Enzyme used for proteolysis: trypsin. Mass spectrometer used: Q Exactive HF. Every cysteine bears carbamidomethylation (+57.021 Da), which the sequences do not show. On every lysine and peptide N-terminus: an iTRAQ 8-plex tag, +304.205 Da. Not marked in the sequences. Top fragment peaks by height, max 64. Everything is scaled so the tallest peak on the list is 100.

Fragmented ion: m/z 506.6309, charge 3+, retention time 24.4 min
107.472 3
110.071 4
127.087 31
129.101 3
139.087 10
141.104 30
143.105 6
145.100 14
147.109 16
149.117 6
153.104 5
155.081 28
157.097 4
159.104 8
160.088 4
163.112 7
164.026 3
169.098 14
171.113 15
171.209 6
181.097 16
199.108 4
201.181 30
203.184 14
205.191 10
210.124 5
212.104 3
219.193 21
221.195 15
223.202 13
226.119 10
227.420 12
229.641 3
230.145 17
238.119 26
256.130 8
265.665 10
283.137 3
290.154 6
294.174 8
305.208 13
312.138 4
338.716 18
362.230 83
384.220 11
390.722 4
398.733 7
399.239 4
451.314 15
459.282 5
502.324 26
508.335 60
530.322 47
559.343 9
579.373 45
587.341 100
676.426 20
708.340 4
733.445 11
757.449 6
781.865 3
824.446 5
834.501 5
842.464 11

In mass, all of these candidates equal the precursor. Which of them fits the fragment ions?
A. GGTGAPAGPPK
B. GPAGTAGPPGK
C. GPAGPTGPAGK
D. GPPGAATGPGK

Answer: C (GPAGPTGPAGK).

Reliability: 99%
Peak assignments: internal GP-CO at 127.087; internal GP at 155.081; internal PA at 169.098; internal PT-CO at 171.113; internal PT-H2O at 181.097; internal PT at 199.108; internal PAG at 226.119; internal GPAG at 283.137; whole tag at 305.208; y4(2+) at 338.716; b1 at 362.230; y1 at 451.314; b2 at 459.282; a3 at 502.324; y2 at 508.335; b3 at 530.322; a4 at 559.343; y3 at 579.373; b4 at 587.341; y4 at 676.426; y5 at 733.445; b7-H2O at 824.446; y6 at 834.501; b7 at 842.464